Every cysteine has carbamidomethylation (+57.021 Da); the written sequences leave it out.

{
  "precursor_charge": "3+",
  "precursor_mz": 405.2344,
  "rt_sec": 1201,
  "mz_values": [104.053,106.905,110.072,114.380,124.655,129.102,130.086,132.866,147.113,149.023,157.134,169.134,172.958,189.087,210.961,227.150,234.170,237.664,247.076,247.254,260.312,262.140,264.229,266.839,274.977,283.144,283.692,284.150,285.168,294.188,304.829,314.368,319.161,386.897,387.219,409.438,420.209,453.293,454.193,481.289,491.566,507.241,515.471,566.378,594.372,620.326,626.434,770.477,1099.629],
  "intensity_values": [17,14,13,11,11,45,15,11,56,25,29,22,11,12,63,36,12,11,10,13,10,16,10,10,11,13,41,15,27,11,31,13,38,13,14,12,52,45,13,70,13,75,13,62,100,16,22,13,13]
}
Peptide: AGRPVLISTGDK [confident, 99%]
Formula: C52H92N16O17 | Theoretical neutral mass: 1212.6826 Da | Error: -1.0 ppm | Order not fixed by the main ion series: A1-R3, P4-V5
Peak assignments: 129.102 y1-18; 130.086 y1-17; 147.113 y1; 262.140 y2; 285.168 b3; 319.161 y3; 420.209 y4; 453.293 a5; 481.289 b5; 507.241 y5; 566.378 a6; 594.372 b6; 620.326 y6

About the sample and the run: In terms of species, the sample is from Escherichia coli. Sample details: strain: K-12 BW25113; material: cell lysate (soluble high molecular weight proteome); treatment: crosslinked with disuccinimidyl suberate; extract: SEC fractions pooled, SCX and hSAX fractionation; fraction: SCX 18, hSAX 10. Protease: trypsin. Instrument of acquisition: Q Exactive.